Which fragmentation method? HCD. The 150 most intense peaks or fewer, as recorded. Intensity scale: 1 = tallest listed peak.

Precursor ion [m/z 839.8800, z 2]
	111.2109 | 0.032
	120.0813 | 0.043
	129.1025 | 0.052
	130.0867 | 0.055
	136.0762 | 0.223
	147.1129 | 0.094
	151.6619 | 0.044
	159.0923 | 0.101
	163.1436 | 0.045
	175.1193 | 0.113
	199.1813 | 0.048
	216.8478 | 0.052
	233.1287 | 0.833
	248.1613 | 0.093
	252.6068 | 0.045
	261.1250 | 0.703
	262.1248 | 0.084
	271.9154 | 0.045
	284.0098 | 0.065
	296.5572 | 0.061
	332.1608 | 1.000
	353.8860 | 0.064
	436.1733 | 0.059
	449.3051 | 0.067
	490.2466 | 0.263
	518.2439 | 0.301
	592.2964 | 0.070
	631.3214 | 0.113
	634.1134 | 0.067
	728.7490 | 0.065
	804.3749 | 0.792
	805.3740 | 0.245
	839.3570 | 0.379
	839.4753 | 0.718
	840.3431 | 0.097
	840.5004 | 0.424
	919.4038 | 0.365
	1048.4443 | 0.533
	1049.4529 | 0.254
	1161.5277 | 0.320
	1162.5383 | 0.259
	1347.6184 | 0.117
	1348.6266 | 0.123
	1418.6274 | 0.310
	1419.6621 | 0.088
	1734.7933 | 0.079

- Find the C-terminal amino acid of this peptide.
  K, lysine.

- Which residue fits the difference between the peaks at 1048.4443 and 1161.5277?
  Taking the difference yields 113.0834, in agreement with leucine or isoleucine (L/I), residue mass 113.0841.

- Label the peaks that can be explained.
  * 147.1129 = y1
* 248.1613 = y2
* 592.2964 = y5
* 804.3749 = y7
* 919.4038 = y8
* 1048.4443 = y9
* 1161.5277 = y10
* 1347.6184 = y11
* 261.1250 = b2
* 332.1608 = b3
* 518.2439 = b4
* 631.3214 = b5
* 129.1025 = y1-H2O
* 130.0867 = y1-NH3
* 233.1287 = a2
* 490.2466 = a4
* 136.0762 = imm(Y)
* 159.0923 = imm(W)
* 805.3740 = y7 iso1
* 1049.4529 = y9 iso1
* 1162.5383 = y10 iso1
* 1348.6266 = y11 iso1

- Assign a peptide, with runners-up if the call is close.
  PYAWLEDPDSEQTK (90%)

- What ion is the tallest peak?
  m/z: 332.1608 | Ion: b3 | Description: the first 3 residues (PYA), charge 1+

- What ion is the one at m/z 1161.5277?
  The ion y10 gives the peak at m/z 1161.5277; it corresponds to the last 10 residues (LEDPDSEQTK), charge 1+.